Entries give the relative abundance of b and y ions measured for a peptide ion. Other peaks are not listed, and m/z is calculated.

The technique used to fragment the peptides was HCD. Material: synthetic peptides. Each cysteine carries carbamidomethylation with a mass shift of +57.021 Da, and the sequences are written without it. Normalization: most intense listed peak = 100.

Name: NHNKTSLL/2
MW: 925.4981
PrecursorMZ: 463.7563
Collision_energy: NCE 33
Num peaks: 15
132.10 49 y1
245.19 30 y2
252.11 100 b2
298.15 5 b5²⁺
332.22 3 y3
341.67 17 b6²⁺
366.15 14 b3
398.21 12 b7²⁺
406.73 42 y7²⁺
494.25 15 b4
561.36 14 y5
595.29 12 b5
675.40 35 y6
682.33 24 b6
795.41 12 b7

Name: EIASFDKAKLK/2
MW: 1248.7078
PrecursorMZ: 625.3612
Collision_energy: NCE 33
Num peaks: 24
147.11 59 y1
243.13 72 b2
260.20 40 y2
294.22 1 y5²⁺
314.17 15 b3
351.73 2 y6²⁺
388.29 17 y3
401.20 5 b4
425.26 16 y7²⁺
459.33 26 y4
468.78 39 y8²⁺
504.30 80 y9²⁺
548.27 1 b5
552.31 5 b10²⁺
560.84 21 y10²⁺
587.42 35 y5
663.30 2 b6
702.45 33 y6
849.52 33 y7
936.55 57 y8
990.53 9 b9
1007.59 100 y9
1103.61 8 b10
1120.67 2 y10

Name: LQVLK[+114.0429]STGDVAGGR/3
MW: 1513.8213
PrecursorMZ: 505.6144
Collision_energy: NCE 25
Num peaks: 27
175.12 1 y1
180.60 1 y4²⁺
230.14 3 y5²⁺
232.14 2 y2
242.15 76 b2
289.16 23 y3
341.22 24 b3
348.72 2 b5²⁺
360.20 53 y4
366.69 3 y8²⁺
410.20 3 y9²⁺
454.30 7 b4
459.27 18 y5
528.79 6 b9²⁺
531.27 50 y10²⁺
574.29 13 y6
578.32 3 b10²⁺
587.81 57 y11²⁺
631.32 39 y7
637.35 100 y12²⁺
696.44 6 b5
701.38 10 y13²⁺
732.36 16 y8
819.40 40 y9
884.52 1 b7
1056.57 4 b9
1061.53 6 y10

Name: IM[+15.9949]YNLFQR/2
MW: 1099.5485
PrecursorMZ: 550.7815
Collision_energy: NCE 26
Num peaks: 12
175.12 3 y1
261.13 27 b2
303.18 3 y2
424.19 2 b3
450.25 10 y3
494.24 17 y7²⁺
538.23 3 b4
563.33 6 y4
651.32 3 b5
677.37 15 y5
840.44 100 y6
987.47 17 y7

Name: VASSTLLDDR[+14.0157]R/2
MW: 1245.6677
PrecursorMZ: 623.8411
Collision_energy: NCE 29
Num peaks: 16
171.11 29 b2
175.12 30 y1
258.14 8 b3
345.24 100 y2
446.22 5 b5
451.76 7 y7²⁺
460.26 32 y3
495.27 6 y8²⁺
538.79 40 y9²⁺
559.31 15 b6
574.31 28 y10²⁺
575.29 7 y4
688.37 7 y5
787.42 16 b8
902.45 28 b9
1072.56 14 b10

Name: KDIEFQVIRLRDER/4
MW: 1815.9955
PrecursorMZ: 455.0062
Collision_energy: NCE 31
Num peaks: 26
175.12 100 y1
244.13 23 b2
288.15 1 y4²⁺
304.16 11 y2
319.86 8 y7³⁺
352.88 10 y8³⁺
357.21 18 b3
381.20 1 b6²⁺
395.57 4 y9³⁺
422.74 20 y6²⁺
430.73 2 b7²⁺
444.59 26 y10³⁺
479.28 67 y7²⁺
486.26 30 b4
487.60 22 y11³⁺
525.30 40 y12³⁺
528.82 75 y8²⁺
548.30 3 b13³⁺
563.64 67 y13³⁺
592.85 37 y9²⁺
621.86 2 b10²⁺
633.32 19 b5
666.38 50 y10²⁺
730.90 61 y11²⁺
761.38 5 b6
860.45 3 b7

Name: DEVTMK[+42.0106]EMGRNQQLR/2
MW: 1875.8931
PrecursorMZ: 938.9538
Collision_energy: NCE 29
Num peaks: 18
175.12 38 y1
245.08 32 b2
288.20 5 y2
344.15 15 b3
416.26 2 y3
445.19 19 b4
501.77 22 y8²⁺
544.32 3 y4
651.34 3 y10²⁺
658.36 9 y5
767.38 4 y12²⁺
795.36 3 b13²⁺
816.92 29 y13²⁺
875.38 5 b7
881.44 100 y14²⁺
1002.53 4 y8
1219.54 3 b10
1461.65 3 b12

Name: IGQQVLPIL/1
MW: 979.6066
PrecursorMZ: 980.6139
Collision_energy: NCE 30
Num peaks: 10
132.10 5 y1
245.19 8 y2
299.17 34 b3
342.24 30 y3
427.23 51 b4
455.32 23 y4
526.30 100 b5
639.38 46 b6
736.44 14 b7
849.52 8 b8